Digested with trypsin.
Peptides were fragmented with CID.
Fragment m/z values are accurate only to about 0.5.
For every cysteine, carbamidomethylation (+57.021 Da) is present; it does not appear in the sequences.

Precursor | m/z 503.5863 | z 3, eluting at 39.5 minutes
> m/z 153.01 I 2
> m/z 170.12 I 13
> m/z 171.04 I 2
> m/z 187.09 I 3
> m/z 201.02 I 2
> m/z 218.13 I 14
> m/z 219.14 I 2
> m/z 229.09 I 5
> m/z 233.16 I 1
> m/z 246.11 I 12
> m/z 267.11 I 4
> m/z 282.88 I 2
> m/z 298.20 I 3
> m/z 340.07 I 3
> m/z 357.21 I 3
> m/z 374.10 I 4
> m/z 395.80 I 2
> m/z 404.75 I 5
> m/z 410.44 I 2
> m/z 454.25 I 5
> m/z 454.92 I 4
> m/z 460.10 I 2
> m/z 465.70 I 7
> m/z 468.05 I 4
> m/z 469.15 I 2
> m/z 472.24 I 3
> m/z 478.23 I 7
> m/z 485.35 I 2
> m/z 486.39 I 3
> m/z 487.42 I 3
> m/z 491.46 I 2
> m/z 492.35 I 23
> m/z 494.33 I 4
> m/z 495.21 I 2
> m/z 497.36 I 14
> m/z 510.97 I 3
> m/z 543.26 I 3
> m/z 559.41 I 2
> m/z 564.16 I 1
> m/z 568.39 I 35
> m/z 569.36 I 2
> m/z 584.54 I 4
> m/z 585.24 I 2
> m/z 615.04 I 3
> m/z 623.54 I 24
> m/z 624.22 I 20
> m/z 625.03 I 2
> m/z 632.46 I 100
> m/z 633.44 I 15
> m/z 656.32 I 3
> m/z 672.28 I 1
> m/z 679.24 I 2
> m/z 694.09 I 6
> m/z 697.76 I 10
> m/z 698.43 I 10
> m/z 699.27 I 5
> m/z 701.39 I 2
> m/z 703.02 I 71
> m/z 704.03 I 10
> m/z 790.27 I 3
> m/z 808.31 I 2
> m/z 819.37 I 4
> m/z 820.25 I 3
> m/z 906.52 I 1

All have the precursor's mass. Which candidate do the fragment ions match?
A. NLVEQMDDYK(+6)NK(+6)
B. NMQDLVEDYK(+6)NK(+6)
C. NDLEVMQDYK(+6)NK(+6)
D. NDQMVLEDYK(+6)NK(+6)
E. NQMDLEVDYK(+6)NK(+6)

B, peptide NMQDLVEDYK(+6)NK(+6).

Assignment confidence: 99%
Explained peaks: 267.11 y2; 808.31 y6; 404.75 y6^2; 454.25 y7^2; 510.97 y8^2; 568.39 y9^2; 632.46 y10^2; 697.76 y11^2; 246.11 b2; 374.10 b3; 623.54 y10-H2O^2; 229.09 b2-NH3; 357.21 b3-NH3; 472.24 b4-NH3; 218.13 a2